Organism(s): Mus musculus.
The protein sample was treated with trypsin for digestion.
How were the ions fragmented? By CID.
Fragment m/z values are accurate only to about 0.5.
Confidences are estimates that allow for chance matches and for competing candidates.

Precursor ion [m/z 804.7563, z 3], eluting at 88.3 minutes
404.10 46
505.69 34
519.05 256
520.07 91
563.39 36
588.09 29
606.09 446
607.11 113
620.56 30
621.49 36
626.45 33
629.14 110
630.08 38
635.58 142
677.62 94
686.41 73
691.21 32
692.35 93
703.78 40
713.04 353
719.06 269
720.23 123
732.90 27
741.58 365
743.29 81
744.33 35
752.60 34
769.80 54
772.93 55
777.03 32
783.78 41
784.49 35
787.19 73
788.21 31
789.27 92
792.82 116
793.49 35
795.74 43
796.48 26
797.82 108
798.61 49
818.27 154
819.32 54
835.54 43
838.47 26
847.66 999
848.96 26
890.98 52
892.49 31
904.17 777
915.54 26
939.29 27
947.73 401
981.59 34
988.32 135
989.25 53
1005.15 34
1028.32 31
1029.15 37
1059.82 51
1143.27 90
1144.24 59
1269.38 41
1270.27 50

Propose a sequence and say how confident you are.
[+229.1629]-GAGTLGGPSTDPLAGLVLSDNDR [0.99]

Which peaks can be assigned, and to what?
y3 = 404.10; y4 = 519.05; y5 = 606.09; y6 = 719.06; y7 = 818.27; y9 = 988.32; y12 2+ = 635.58; y18 2+ = 892.49; b5 = 629.14; b7 = 743.29; b10 = 1028.32; b13 2+ = 677.62; b14 2+ = 713.04; b15 2+ = 741.58; b16 2+ = 797.82; b17 2+ = 847.66; b18 2+ = 904.17; b19 2+ = 947.73; y5-H2O = 588.09; b16-H2O 2+ or b16-NH3 2+ = 789.27; y4 13C = 520.07; y5 13C = 607.11; b5 13C = 630.08; y6 13C = 720.23; b7 13C = 744.33; y7 13C = 819.32; y9 13C = 989.25